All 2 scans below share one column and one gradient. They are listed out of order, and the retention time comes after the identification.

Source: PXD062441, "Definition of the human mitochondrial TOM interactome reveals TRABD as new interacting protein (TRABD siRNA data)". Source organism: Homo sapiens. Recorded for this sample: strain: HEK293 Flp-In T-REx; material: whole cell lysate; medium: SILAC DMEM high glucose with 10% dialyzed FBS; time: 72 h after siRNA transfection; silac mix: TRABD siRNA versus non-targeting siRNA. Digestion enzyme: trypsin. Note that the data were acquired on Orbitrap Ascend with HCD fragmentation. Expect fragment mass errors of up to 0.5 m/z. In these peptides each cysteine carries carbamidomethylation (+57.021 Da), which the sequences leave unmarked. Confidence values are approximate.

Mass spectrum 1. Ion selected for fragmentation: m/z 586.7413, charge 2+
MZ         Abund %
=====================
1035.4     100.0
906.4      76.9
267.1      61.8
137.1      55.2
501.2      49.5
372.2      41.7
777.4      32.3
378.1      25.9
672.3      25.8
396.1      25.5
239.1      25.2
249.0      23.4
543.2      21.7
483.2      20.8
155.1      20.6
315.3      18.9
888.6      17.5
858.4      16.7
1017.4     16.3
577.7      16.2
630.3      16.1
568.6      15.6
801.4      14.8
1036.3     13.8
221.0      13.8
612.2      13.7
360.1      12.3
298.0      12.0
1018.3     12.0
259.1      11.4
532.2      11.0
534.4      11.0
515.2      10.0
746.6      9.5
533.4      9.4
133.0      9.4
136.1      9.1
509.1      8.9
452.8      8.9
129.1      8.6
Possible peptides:
1. HEEFEEGCK[Label:13C(6)15N(2)] - 99%
Labelled peaks: y1 (155.1), y2 (315.3), y3 (372.2), y4 (501.2), y5 (630.3), y6 (777.4), y7 (906.4), y8 (1035.4), b2 (267.1), b3 (396.1), b4 (543.2), b5 (672.3), b6 (801.4), b7 (858.4), y1-H2O (137.1), y5-H2O (612.2), y8-H2O (1017.4), b2-H2O (249.0), b3-H2O (378.1), a2 (239.1), a4 (515.2), precursor-H2O^2 (577.7), y8 13C (1036.3)
Elution time: 15.1 minutes

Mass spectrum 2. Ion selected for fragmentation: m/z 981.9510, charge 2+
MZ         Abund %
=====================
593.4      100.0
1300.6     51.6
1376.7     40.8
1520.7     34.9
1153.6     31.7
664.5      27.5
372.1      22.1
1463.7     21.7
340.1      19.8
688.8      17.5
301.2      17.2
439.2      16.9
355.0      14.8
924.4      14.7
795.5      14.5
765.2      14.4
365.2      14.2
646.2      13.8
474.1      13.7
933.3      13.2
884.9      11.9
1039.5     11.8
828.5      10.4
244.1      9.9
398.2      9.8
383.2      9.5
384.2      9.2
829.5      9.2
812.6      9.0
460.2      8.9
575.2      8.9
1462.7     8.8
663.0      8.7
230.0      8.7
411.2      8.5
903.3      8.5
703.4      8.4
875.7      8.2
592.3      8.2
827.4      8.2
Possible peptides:
1. AANDAGYFNDEMAPIEVK[Label:13C(6)15N(2)] - 99%
Labelled peaks: y3 (383.2), y5 (593.4), y6 (664.5), y7 (795.5), y9 (1039.5), y10 (1153.6), y11 (1300.6), y12 (1463.7), y13 (1520.7), b4 (372.1), b9 (924.4), y3-H2O (365.2), b4-NH3 (355.0), b7-NH3 (646.2)
Elution time: 56.7 minutes